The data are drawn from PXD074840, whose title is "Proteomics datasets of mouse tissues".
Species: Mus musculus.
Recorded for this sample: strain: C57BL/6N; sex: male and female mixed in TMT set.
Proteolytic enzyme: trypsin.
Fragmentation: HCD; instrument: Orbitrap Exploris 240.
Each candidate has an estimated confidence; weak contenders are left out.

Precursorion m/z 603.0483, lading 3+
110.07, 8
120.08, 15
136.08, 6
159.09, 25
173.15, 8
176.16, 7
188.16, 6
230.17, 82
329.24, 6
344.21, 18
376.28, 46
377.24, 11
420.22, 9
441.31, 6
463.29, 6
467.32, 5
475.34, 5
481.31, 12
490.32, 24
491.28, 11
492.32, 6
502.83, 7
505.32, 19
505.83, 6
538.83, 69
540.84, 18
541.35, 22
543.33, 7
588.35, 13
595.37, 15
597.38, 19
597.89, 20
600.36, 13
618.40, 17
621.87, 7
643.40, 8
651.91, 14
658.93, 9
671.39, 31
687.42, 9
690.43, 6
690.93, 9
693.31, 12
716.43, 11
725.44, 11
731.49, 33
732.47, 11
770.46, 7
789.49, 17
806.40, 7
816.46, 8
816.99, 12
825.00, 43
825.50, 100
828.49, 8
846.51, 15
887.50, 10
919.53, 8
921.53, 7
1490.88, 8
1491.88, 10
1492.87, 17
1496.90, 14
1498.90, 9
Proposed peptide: (+229.16)-NFLK(+229.16)DLLEK(+229.16) (confidence 99%)
Modified residues: a TMT 6/10/11-plex tag on the N-terminus, a TMT 6/10/11-plex tag on K4 and a TMT 6/10/11-plex tag on K9
Chemical formula: C76[13C]12H146N15[15N]3O21
Precursor mass error: +0.4 ppm
Explained intensity: 40%
Cleavages seen: 7 of 8
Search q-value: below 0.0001
Protein's organism: Mus musculus
Order not fixed by the main ion series: L3-K4
Labelled peaks: intact tag at 230.17; b5++ at 538.83; y1 at 376.28; y4 at 731.49; y2 at 505.32; b1 at 344.21; y3 at 618.40; Imm-F at 120.08; b6++ at 595.37; y5 at 846.51; b7++ at 651.91; b4++ at 481.31; b2 at 491.28; y8++ at 732.47; b8++ at 716.43; y7++ at 658.93; b7-NH3++ at 643.40; a2 at 463.29